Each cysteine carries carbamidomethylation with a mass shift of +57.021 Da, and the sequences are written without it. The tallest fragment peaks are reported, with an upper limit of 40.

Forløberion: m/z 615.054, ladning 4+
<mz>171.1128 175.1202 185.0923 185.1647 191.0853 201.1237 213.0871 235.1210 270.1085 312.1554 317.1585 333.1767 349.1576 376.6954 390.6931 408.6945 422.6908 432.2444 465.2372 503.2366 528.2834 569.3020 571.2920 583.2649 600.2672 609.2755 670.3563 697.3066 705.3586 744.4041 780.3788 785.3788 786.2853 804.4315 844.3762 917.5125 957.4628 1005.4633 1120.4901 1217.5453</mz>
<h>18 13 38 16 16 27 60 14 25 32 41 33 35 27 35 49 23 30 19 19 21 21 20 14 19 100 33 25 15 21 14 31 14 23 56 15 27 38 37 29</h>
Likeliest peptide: M(ox)ANIHNFILGLPDGYDTHVGEK [almost certain]
Elemental formula: C109H165N29O34S
Monoisotopic mass: 2456.1794 Da
Matched intensity: 65%
Bond coverage: 12 of 21
Taxon: Caenorhabditis elegans
Precursor neutral mass: 2456.187 Da
Peak annotations:
171.1128,internal-LG
185.0923,internal-PD-CO
191.0853,a2+
213.0871,internal-PD
270.1085,internal-PDG
333.1767,y3+
349.1576,b6++
422.6908,b7++
432.2444,y4+
503.2366,y9++
569.3020,y5+
583.2649,b5+
600.2672,y11-H2O++
609.2755,y11++
670.3563,y6+
697.3066,b6+
780.3788,b7-CH4SO+
785.3788,y7+
844.3762,b7+
957.4628,b8+
1005.4633,y9+
1120.4901,y10+
1217.5453,y11+

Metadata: Species listed for the study: Caenorhabditis elegans and Homo sapiens. The proteins were cleaved with trypsin. MS2 spectra: HCD, acquired on Q Exactive HF.